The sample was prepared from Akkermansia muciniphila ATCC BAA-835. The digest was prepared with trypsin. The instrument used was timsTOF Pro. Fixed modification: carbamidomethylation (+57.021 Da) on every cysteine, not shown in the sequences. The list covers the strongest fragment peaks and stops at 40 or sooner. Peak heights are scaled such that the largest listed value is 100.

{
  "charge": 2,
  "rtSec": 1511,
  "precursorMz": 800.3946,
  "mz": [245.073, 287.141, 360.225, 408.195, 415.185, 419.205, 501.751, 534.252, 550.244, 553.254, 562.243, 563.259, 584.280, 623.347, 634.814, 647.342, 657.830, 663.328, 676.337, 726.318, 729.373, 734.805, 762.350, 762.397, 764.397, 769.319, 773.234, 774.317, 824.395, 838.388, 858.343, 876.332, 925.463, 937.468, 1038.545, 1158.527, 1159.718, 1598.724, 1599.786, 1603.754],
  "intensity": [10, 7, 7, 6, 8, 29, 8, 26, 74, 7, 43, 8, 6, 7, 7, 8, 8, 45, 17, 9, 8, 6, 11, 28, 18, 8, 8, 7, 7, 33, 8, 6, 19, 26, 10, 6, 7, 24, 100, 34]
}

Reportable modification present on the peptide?
Affirmative: oxidation on M12.

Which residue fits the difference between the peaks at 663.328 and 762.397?
Spacing 99.069 -> valine (V), residue mass 99.068.

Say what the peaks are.
y3 at 419.205 | y4 at 550.244 | y5 at 663.328 | y6 at 762.397 | y7 at 925.463 | y8 at 1038.545 | y10^2+ at 657.830 | b4 at 415.185 | b5 at 562.243 | b7 at 838.388 | b8 at 937.468 | a5 at 534.252 | parent at 1599.786

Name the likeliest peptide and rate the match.
1) IGDEFLYVLMPM[Oxidation]R (prob. 0.98)

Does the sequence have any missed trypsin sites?
It has none.

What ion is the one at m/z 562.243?
Peak m/z 562.243 -> b5: the first 5 residues (IGDEF), charge 1+.

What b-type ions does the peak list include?
b4, b5, b7 and b8.

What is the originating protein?
Beta sliding clamp (Amuc_0816, B2UQB4), residues 351 to 363.